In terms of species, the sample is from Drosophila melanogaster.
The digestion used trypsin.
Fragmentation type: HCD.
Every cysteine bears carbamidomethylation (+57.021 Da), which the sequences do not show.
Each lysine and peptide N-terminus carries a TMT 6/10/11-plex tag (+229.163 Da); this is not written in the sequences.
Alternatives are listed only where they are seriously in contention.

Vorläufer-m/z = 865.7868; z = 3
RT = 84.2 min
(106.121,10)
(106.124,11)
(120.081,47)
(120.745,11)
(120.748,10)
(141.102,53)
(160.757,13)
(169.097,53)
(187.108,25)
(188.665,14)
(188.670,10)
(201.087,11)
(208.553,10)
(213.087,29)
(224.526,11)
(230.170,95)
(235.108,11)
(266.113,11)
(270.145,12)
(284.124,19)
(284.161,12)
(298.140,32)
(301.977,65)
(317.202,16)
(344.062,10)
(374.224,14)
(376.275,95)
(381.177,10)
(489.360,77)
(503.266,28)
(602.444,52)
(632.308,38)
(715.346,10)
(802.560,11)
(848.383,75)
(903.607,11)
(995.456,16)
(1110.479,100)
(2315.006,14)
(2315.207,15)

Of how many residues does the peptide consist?
Residues: 20.

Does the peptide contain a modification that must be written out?
Negative.

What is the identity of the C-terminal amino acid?
Lysine, K.

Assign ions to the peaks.
120.081 immonium F; 141.102 internal PA-CO; 169.097 internal PA; 201.087 internal AE; 213.087 internal DP; 230.170 cleaved tag; 284.124 internal ADP; 298.140 internal PAE; 317.202 b1; 374.224 b2; 376.275 y1; 489.360 y2; 503.266 b3; 602.444 y3; 632.308 b4; 715.346 b5-H2O; 802.560 y5; 848.383 b6; 903.607 y6; 995.456 b7; 1110.479 b8

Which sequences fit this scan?
SGEETDFDVADPAETSLLIK (confident)

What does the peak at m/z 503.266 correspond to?
Ion: b3. m/z: 503.266. Corresponds to the first 3 residues (SGE), charge 1+.